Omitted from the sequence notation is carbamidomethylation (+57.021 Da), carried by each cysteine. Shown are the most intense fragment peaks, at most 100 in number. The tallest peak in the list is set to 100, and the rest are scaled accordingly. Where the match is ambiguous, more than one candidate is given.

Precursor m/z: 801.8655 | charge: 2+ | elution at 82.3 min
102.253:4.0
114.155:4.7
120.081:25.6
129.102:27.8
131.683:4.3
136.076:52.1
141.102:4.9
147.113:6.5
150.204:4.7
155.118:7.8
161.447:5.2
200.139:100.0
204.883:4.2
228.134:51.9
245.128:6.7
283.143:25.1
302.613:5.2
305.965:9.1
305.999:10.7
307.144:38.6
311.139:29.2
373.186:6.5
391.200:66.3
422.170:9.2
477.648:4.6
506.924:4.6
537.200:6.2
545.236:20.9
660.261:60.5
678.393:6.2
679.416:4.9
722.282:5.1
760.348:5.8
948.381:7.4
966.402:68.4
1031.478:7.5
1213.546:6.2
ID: NIYFVPFGQDN[+0.9840]CK - 99%
Modifications: deamidation on N11
Chemical formula: C73H103N17O22S
Error: -1.2 ppm
Protein: Dipicolinate synthase subunit B (spoVFB, Q184F7)
Position in protein: 149-161
Neutral mass: 1601.716 Da
Residues the ladder does not order: N1-I2, F4-V5, P6-F7, G8-Q9
What each peak is: immonium F (120.081), y1-H2O (129.102), immonium Y (136.076), y1 (147.113), a2 (200.139), b2 (228.134), internal-PF (245.128), internal-YF-CO (283.143), y2 (307.144), internal-YF (311.139), b3-H2O (373.186), b3 (391.200), y3 (422.170), y4 (537.200), internal-PFGQD (545.236), internal-PFGQDN[+0.9840] (660.261), y6 (722.282), y8-H2O (948.381), y8 (966.402)

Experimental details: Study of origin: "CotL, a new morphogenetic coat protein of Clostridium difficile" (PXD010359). Species of origin: Clostridioides difficile 630. The sample: strain: 630; material: spores; extract: total spore proteins, urea 8 M. The digestion used trypsin. These are HCD spectra acquired on Q Exactive HF.